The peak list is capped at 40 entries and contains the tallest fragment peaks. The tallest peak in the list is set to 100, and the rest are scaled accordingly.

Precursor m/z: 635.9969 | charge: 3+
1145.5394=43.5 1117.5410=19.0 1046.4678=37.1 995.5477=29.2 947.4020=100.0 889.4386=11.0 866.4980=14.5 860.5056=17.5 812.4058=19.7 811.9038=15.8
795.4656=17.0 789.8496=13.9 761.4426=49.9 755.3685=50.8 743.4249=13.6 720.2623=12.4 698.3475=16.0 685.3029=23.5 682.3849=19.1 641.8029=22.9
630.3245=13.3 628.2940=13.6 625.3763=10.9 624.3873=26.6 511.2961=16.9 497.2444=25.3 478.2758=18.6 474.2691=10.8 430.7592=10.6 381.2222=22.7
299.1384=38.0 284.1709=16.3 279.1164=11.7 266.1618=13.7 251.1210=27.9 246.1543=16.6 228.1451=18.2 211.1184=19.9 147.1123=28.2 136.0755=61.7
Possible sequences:
1. ARPGDMGFDVVHLNLHK (secure)
Modified residues: none | Elemental formula: C84H132N26O23S | Mass error: +0.5 ppm | Matched intensity: 68% | Backbone bonds with an ion: 12 of 16 | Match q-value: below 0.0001 | Protein: Probable glycine dehydrogenase (decarboxylating) subunit 2 (gcvPB, A0ABM5LYY3) | Location: 257-273 | Neutral mass: 1904.969 Da
Interpreted peaks: y1 147.1123 | b2-NH3 211.1184 | b2 228.1451 | y2-H2O 266.1618 | y2 284.1709 | y6^2+ 381.2222 | y7^2+ 430.7592 | internal HLNL 478.2758 | b5 497.2444 | y4 511.2961 | y5 624.3873 | b6 628.2940 | precursor-NH3^3+ 630.3245 | b12^2+ 641.8029 | b7 685.3029 | b13^2+ 698.3475 | b14^2+ 755.3685 | y6 761.4426 | b15^2+ 811.9038 | b15^2+ iso1 812.4058 | y7 860.5056 | b9 947.4020 | b10 1046.4678 | a11 1117.5410 | b11 1145.5394

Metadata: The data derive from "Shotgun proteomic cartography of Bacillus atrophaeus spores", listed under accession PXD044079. Sample source (organism): Bacillus atrophaeus ATCC 9372. Sample conditions: strain: ATCC 9372; material: spores; extract: SDS-PAGE single band, trypsin digest. Digestion: trypsin. Analysis was carried out on Q Exactive HF.